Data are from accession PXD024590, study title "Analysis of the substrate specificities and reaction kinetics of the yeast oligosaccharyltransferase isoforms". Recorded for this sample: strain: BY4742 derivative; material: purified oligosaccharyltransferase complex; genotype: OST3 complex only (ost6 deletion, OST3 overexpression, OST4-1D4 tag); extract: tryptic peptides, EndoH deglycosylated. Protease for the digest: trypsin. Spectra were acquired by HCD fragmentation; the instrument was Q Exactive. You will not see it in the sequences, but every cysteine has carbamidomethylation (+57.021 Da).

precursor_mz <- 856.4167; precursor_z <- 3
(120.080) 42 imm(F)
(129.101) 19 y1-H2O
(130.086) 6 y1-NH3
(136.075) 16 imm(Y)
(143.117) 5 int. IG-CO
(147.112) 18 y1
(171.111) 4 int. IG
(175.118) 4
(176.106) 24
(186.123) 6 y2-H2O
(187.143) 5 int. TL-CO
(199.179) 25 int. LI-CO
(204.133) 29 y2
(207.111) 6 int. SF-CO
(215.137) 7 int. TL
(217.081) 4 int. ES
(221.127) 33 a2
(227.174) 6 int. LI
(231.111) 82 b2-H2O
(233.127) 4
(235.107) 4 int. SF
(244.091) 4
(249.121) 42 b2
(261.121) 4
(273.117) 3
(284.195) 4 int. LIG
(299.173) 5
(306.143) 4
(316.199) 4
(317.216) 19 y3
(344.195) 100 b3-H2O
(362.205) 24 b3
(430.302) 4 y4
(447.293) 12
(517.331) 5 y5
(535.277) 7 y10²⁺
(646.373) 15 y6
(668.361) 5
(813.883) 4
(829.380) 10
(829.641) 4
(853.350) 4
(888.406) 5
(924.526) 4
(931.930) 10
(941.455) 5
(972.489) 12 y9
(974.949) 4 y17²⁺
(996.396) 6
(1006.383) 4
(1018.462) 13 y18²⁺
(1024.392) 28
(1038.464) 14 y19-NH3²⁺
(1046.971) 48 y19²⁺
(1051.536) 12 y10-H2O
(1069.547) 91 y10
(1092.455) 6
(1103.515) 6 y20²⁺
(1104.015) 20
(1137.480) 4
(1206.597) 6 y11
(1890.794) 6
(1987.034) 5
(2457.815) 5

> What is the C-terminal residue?
Lysine, written K.

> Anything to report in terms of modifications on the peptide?
No, there is none to report.

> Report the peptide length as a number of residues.
23 amino acid residues.

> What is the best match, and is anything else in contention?
FTLIGSSSFEEYHPPNDESLLGK
Estimated confidence: 0.99
Other contenders: none found

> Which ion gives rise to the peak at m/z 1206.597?
The ion y11 accounts for m/z 1206.597: the last 11 residues (HPPNDESLLGK), charge 1+.